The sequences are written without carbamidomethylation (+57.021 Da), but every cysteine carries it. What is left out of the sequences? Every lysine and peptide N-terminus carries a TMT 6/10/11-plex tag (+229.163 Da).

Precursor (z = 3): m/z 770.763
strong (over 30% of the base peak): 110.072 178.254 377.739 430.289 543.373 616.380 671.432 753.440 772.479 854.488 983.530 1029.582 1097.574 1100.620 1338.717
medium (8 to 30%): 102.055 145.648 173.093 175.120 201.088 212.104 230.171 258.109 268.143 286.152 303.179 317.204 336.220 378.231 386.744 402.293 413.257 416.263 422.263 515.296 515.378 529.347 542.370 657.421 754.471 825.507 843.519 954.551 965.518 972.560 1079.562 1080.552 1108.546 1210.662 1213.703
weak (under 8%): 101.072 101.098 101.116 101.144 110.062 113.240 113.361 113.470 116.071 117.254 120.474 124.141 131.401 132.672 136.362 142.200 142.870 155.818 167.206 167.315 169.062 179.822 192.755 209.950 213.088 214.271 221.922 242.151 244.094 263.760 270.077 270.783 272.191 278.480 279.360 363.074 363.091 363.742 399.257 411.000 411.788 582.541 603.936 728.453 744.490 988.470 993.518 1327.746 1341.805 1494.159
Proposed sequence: SLIQTAEGALNETHSILQR, secure
Mods: only the fixed ones
Matched intensity: 68%
Bonds covered: 18 of 18
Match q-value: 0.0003
Peptide ends: one end was not made by the enzyme
Peak annotations: imm(Q) 101.072, imm(E) 102.055, imm(H) 110.072, internal TA 173.093, y1 175.120, internal AE 201.088, tag ion 230.171, internal IQ 242.151, internal NE 244.094, internal AEG 258.109, y2-17 286.152, y2 303.179, b1 317.204, a2 402.293, y3 416.263, b2 430.289, a3 515.378, y4 529.347, b3 543.373, y5 616.380, b4 671.432, a5 744.490, y6 753.440, b5-18 754.471, b5 772.479, b6-18 825.507, b6 843.519, y7 854.488, b7-18 954.551, y8-18 965.518, b7 972.560, y8 983.530, b8 1029.582, y9-18 1079.562, y9-17 1080.552, y9 1097.574, b9 1100.620, y10 1210.662, b10 1213.703, b11 1327.746, y12 1338.717

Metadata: Sample: Desulfitobacterium hafniense DCB-2. The sample: strain: DCB-2; material: cells; extract: OFF-Gel peptide fraction; fraction: 05. For digestion, trypsin was used. Fragmentation by HCD; spectra measured on Orbitrap Fusion Lumos.